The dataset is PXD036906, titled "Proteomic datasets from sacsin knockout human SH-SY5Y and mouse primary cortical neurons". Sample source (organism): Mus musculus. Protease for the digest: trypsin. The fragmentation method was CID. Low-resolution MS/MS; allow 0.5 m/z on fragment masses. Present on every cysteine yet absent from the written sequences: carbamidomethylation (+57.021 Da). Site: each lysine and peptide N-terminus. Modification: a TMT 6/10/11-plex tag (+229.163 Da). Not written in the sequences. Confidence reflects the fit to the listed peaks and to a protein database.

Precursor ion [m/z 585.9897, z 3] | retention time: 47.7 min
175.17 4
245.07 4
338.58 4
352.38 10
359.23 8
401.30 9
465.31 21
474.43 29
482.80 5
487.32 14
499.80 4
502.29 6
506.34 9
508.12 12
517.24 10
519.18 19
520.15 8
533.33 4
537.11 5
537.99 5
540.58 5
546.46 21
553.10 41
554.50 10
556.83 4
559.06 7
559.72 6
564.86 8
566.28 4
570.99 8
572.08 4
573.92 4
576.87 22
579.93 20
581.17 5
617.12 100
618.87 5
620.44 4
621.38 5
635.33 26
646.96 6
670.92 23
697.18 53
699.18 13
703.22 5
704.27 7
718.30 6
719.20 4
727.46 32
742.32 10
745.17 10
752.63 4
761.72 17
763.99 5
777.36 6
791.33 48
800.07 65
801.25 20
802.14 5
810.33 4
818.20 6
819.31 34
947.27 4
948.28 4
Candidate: ESAPGALREEALQR (confident)
Mods: only the fixed ones
Calculated monoisotopic mass: 1754.9478 Da
Intensity explained: 28%
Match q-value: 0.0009
Precursor neutral mass: 1754.947 Da
What each peak is: 175.17 y1; 359.23 b1; 487.32 y4; 506.34 b8++; 508.12 y8++; 517.24 b3; 570.99 b9++; 579.93 precursor-H2O+++; 620.44 y11++; 635.33 b10++; 670.92 b11++; 699.18 y13++; 727.46 b12++; 742.32 b6; 745.17 y6; 791.33 b13++